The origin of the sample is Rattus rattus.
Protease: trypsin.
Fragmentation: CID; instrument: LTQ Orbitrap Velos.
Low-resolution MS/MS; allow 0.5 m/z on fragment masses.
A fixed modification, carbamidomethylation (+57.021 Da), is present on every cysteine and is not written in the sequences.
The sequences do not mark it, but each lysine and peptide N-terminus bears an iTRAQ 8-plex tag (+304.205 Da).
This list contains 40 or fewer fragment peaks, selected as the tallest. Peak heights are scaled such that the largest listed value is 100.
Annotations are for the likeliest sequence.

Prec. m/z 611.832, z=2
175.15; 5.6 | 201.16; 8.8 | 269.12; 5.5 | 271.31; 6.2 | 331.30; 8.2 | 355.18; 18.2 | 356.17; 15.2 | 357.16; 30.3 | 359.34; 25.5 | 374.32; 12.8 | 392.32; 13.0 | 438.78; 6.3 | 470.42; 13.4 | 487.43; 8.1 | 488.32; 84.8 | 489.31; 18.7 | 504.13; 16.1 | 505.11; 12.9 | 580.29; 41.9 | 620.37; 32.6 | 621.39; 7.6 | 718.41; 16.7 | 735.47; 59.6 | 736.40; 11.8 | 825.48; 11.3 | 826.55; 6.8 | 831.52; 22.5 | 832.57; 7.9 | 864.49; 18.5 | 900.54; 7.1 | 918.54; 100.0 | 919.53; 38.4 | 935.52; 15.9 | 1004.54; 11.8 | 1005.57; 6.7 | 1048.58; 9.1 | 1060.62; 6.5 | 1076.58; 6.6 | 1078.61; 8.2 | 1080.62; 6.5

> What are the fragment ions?
mz,ion
175.15,y1
271.31,y2-NH3
359.34,y3
392.32,b1
470.42,y4-H2O
487.43,b2-H2O
488.32,y4
489.31,y4 M+1
620.37,b3
621.39,b3 M+1
718.41,y6
735.47,b4
736.40,b4 M+1
831.52,y7
832.57,y7 M+1
864.49,b5
935.52,b6
1048.58,b7

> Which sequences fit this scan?
SIDDEALR (0.99)